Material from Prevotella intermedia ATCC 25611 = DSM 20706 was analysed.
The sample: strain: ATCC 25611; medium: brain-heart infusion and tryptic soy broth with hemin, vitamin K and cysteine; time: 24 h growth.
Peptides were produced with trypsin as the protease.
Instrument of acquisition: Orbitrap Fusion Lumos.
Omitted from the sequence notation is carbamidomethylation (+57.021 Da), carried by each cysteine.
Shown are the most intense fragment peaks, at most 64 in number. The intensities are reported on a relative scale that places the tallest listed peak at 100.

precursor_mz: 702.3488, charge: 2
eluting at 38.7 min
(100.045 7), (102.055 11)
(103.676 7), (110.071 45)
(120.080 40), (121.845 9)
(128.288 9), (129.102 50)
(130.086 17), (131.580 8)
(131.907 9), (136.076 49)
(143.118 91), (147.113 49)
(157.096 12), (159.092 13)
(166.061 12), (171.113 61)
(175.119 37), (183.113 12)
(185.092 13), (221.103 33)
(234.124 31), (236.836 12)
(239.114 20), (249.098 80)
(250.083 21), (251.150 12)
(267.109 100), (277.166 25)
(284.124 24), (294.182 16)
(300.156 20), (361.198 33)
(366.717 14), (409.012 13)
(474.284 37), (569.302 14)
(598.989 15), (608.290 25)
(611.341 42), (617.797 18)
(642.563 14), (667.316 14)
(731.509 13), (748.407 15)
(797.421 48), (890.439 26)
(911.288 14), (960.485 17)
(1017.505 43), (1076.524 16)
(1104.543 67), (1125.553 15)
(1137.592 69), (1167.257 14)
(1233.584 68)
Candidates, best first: {"AVESGYWHLWR": "99%"}
Modified residues: none
Monoisotopic mass: 1402.6782 Da
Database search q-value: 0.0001
Neutral mass: 1402.683 Da
Residues the ladder does not order: A1-V2
Assignments: imm E (102.055), imm H (110.071), imm Y (136.076), a2 (143.118), imm W (159.092), b2 (171.113), y1 (175.119), int. HL (251.150), b3 (300.156), y2 (361.198), y3 (474.284), y9-18^2 (608.290), y4 (611.341), y5 (797.421), y6 (960.485), y7 (1017.505), y8 (1104.543), y9 (1233.584)